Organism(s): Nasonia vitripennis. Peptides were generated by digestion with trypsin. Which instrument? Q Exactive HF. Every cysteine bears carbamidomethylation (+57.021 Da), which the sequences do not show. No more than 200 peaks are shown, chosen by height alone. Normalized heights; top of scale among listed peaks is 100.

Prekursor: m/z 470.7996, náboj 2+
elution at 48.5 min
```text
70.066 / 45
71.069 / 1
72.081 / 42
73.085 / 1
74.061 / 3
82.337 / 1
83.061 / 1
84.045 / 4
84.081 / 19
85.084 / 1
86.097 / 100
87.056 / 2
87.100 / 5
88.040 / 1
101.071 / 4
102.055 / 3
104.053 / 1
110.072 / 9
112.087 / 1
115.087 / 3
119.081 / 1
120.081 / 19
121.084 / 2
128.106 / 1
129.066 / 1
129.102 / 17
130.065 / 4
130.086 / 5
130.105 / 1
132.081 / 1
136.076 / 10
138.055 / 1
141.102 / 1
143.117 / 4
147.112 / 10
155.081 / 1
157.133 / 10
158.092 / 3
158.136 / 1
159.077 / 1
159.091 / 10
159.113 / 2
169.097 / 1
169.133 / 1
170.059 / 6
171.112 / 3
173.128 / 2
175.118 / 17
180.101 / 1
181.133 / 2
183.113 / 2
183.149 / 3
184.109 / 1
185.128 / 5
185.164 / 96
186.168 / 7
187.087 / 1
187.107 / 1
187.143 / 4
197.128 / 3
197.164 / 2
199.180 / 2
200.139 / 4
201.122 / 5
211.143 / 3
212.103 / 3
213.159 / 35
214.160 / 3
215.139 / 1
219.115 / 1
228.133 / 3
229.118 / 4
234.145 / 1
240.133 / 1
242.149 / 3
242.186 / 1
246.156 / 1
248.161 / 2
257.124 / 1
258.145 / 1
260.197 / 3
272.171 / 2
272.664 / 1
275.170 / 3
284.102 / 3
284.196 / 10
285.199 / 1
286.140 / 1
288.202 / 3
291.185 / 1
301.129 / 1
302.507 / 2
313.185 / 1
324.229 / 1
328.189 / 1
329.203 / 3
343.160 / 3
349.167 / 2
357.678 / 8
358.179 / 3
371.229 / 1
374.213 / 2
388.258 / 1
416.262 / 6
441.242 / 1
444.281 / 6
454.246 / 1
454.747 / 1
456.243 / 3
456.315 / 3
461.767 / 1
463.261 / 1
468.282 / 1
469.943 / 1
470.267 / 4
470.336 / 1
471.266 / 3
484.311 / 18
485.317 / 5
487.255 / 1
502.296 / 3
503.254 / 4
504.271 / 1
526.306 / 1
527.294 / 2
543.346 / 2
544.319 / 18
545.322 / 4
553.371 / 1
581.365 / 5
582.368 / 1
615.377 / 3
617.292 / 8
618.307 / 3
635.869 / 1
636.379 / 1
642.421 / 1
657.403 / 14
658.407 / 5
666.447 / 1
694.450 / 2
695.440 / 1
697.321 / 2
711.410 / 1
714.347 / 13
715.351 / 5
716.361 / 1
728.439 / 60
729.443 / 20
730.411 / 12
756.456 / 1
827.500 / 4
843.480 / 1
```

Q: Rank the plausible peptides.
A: LVALQQLR (99%)

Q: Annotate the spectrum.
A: 72.081 is immonium V, 73.085 is immonium V isotope, 84.045 is immonium Q-NH3, 86.097 is immonium L/I, 87.100 is immonium L/I isotope, 101.071 is immonium Q, 112.087 is immonium R-NH3, 143.117 is int VA-CO, 157.133 is int AL-CO, 158.092 is y1-NH3, 158.136 is int AL-CO isotope, 171.112 is int VA, 175.118 is y1, 185.128 is int AL, 185.164 is a2, 186.168 is a2 isotope, 213.159 is b2, 214.160 is b2 isotope, 242.149 is int LQ, 257.124 is int QQ, 272.664 is y4^2+, 284.196 is b3, 285.199 is b3 isotope, 288.202 is y2, 313.185 is int ALQ, 329.203 is y5^2+, 416.262 is y3, 441.242 is int ALQQ, 526.306 is y4-H2O, 527.294 is y4-NH3, 544.319 is y4, 545.322 is y4 isotope, 657.403 is y5, 658.407 is y5 isotope, 711.410 is y6-NH3, 728.439 is y6, 729.443 is y6 isotope, 827.500 is y7
Looks chimeric with: KIEIPLPNEQAR (3+, m/z 469.94): 242.186 is b2, 246.156 is y2, 371.229 is b3, 374.213 is y3, 484.311 is b4, 503.254 is y4, 581.365 is b5, 694.450 is b6, 714.347 is y6